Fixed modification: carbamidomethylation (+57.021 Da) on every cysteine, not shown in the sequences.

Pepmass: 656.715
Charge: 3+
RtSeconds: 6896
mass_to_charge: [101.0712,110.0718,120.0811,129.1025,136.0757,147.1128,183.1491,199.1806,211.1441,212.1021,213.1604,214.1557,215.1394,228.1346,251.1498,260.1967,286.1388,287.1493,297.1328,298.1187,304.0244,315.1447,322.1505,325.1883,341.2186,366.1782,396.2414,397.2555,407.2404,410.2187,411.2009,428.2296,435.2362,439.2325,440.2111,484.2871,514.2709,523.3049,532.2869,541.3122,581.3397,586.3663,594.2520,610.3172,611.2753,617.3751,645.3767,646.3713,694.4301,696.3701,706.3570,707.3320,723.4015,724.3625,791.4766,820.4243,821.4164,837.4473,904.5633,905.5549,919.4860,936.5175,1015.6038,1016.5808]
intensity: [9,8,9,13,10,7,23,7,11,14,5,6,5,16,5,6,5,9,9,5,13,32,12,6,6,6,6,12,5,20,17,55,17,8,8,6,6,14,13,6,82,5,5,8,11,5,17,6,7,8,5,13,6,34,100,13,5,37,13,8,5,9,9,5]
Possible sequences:
  NPNIDGILVQLPLPSHIK: 0.99
Modifications: none; Explained intensity: 65%; Protein's organism: Helicobacter cinaedi; Observed mass: 1967.123 Da; Stretches of unproven order: N1-P2, N3-I4, D5-G6
Annotation: y1 at 147.1128, y2 at 260.1967, y3 at 397.2555, y4 at 484.2871, y5 at 581.3397, y6 at 694.4301, y7 at 791.4766, y7^2 at 396.2414, y8 at 904.5633, b2 at 212.1021, b4 at 439.2325, b6 at 611.2753, b7 at 724.3625, b8 at 837.4473, b9 at 936.5175, y1-18 at 129.1025, b6-17 at 594.2520, b7-18 at 706.3570, b7-17 at 707.3320, b8-17 at 820.4243, b9-17 at 919.4860, a7 at 696.3701, internal LP-28 at 183.1491, internal LP at 211.1441, internal LV at 213.1604, internal NI at 228.1346, internal HI at 251.1498, internal IDG at 286.1388, internal PSH at 322.1505, internal PNI at 325.1883, internal LVQ at 341.2186, internal LPSH at 435.2362, internal PNID at 440.2111, internal PLPSH at 532.2869, internal PNIDGI at 610.3172, Q immonium at 101.0712, H immonium at 110.0718

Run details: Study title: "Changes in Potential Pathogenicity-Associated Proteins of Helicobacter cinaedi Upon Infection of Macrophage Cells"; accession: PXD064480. Sample species: Helicobacter cinaedi CCUG 18818 = ATCC BAA-847. Conditions of this sample: strain: ATCC BAA-847. Cleaved with trypsin. Which instrument? Q Exactive HF.